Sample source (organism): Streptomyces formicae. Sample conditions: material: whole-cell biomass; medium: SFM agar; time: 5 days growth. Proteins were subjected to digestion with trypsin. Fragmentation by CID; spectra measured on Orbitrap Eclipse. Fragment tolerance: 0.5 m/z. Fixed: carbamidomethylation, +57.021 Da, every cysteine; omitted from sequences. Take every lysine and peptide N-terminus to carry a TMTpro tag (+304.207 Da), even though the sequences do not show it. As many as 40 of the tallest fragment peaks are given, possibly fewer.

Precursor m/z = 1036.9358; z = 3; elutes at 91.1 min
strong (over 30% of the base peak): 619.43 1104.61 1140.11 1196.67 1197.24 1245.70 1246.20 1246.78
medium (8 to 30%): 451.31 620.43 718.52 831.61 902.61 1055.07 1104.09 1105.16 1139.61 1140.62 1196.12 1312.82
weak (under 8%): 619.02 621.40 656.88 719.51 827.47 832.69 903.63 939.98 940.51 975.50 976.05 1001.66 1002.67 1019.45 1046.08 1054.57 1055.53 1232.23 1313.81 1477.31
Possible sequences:
1. EFLWKPENPEASAVALVPAK 0.99
Formula: C127[13C]21H233N27[15N]6O38
Calculated monoisotopic mass: 3107.7841 Da
Precursor error: +0.5 ppm
Intensity explained: 55%
Bonds covered: 10 of 19
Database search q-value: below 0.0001
Organism: Streptomyces formicae
Order taken from the database: E1-K5, P6-N8, P9-E10, S12-A13, P18-A19
Identified fragments: 451.31 = y1; 619.43 = y3; 620.43 = y3 M+1; 656.88 = b5^2+; 718.52 = y4; 719.51 = y4 M+1; 827.47 = b8^2+; 831.61 = y5; 832.69 = y5 M+1; 902.61 = y6; 903.63 = y6 M+1; 940.51 = b10^2+; 975.50 = b11^2+; 1001.66 = y7; 1002.67 = y7 M+1; 1055.07 = b13^2+; 1104.09 = b14^2+; 1140.11 = b15^2+; 1196.12 = b16^2+; 1246.20 = b17^2+; 1312.82 = b5; 1313.81 = b5 M+1